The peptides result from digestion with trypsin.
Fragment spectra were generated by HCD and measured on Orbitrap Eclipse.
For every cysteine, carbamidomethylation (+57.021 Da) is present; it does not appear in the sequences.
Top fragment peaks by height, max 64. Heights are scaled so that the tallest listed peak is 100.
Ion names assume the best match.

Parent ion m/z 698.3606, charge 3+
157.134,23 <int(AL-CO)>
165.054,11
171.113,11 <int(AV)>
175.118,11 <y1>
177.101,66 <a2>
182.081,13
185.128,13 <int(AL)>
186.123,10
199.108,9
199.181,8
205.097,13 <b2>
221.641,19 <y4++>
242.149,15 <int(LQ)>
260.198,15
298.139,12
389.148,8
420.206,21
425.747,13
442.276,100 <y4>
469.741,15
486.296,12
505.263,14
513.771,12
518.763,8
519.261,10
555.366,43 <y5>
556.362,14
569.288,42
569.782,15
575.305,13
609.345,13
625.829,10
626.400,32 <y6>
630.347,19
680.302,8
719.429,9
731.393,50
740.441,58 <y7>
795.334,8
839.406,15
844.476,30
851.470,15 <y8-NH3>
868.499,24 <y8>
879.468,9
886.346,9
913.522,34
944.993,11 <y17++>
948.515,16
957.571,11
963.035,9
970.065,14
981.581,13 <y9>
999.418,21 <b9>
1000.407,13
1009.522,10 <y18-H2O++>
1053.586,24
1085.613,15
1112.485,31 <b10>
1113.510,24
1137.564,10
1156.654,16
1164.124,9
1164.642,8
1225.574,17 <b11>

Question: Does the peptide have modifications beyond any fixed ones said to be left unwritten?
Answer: No, none.

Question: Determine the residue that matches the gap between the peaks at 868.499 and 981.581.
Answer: Delta = 113.082; match: leucine or isoleucine (L/I) (residue mass 113.084).

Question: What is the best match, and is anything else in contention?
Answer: GFDDEANHLLLQNALPAVR (high)

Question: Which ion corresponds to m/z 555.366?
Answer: That peak, m/z 555.366, is y5: the last 5 residues (LPAVR), charge 1+.

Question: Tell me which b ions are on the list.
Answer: b2, b9, b10 and b11.